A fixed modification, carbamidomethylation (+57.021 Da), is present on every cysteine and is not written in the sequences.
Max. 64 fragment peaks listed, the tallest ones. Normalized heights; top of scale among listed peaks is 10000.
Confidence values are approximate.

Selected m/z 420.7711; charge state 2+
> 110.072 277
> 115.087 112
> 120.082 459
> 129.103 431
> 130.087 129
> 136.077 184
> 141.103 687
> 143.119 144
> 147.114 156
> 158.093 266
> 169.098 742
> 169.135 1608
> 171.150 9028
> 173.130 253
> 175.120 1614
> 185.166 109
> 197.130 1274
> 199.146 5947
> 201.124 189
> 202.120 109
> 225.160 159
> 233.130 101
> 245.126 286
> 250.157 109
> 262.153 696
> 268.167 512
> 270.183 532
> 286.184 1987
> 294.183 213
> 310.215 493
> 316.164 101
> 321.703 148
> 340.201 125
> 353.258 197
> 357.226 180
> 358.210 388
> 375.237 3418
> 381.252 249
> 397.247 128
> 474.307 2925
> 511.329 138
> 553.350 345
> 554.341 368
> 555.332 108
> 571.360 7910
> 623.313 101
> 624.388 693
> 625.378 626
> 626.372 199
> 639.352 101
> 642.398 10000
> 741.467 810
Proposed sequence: VVAPVLSR 99%
Modifications: none
Chemical formula: C38H69N11O10
Monoisotopic mass: 839.5229 Da
Precursor mass error: +5.7 ppm
Species: Homo sapiens
Order not shown by the fragments: none
What each peak is:
y1	175.12
y2	262.15
y3	375.24
y4	474.31
y5	571.36
y5^2+	286.18
y6	642.40
y6^2+	321.70
y7	741.47
b2	199.15
b3	270.18
y1-NH3	158.09
y2-NH3	245.13
y3-H2O	357.23
y3-NH3	358.21
y5-H2O	553.35
y6-H2O	624.39
a2	171.15
internal-AP-CO	141.10
internal-AP	169.10
internal-PV-CO	169.14
internal-LS-CO	173.13
internal-PV	197.13
internal-LS	201.12
internal-VAP	268.17
internal-PVL	310.22
internal-APVL	381.25
internal-PVLS	397.25

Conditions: The sample is from Homo sapiens. Note that fragmentation was by HCD.